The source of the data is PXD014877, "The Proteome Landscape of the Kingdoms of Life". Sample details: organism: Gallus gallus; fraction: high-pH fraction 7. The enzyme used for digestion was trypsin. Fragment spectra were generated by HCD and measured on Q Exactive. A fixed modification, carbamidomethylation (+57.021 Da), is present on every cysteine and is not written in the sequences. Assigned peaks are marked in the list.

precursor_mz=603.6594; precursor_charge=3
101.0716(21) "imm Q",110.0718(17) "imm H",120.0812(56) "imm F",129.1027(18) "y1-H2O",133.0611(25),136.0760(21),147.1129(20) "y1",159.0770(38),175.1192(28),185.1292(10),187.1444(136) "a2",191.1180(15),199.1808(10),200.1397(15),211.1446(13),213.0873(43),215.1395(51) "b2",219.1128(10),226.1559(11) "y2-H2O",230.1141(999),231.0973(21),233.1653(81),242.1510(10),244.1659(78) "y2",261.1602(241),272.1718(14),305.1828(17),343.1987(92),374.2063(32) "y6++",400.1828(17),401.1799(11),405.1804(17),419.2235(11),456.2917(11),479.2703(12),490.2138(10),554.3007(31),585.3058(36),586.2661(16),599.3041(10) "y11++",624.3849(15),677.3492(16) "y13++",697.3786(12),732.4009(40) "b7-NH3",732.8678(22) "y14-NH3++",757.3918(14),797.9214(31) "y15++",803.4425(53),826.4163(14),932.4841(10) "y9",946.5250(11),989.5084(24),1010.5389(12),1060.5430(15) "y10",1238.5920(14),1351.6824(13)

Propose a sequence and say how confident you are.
{"TLLQGVHQGAGFQDIPK": 0.98}

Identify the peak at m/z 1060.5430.
Identity of m/z 1060.5430: y10 - the last 10 residues (QGAGFQDIPK), charge 1+.

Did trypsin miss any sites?
Zero.

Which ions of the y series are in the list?
y1, y2, y6, y9, y10, y11, y13 and y15.

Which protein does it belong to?
Translin (TSN, Q15631, Homo sapiens), residues 40 to 56; the same sequence is also encoded elsewhere (other genes: 4).